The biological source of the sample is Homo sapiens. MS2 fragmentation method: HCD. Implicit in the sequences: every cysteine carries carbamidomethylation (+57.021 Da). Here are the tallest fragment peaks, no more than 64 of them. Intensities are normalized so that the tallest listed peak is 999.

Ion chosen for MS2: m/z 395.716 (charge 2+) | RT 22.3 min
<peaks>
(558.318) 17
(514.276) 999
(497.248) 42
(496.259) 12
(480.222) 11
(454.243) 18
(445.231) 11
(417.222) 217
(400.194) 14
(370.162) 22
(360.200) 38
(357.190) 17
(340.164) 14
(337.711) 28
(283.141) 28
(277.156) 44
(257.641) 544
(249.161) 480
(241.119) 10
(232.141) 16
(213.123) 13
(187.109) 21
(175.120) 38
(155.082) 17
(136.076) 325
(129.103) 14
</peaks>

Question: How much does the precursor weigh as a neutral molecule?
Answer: Using (m/z − 1.00728) × 2, the mass is 789.417 Da.

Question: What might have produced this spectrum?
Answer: YIPGQGR (confidence 99%)

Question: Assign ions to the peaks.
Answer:
| m/z | ion |
|---|---|
| 175.120 | y_1 |
| 232.141 | y_2 |
| 360.200 | y_3 |
| 417.222 | y_4 |
| 514.276 | y_5 |
| 257.641 | y_5²⁺ |
| 277.156 | b_2 |
| 400.194 | y_4-NH3 |
| 497.248 | y_5-NH3 |
| 249.161 | a_2 |
| 155.082 | int PG |
| 283.141 | int PGQ |
| 340.164 | int PGQG |
| 136.076 | imm(Y) |

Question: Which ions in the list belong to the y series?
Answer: y1, y2, y3, y4 and y5.

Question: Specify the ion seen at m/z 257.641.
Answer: You are looking at y_5²⁺ at m/z 257.641, which corresponds to the last 5 residues (PGQGR), charge 2+.

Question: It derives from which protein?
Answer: Eukaryotic translation initiation factor 4 gamma 1 (EIF4G1, Q04637), residues 104 to 110.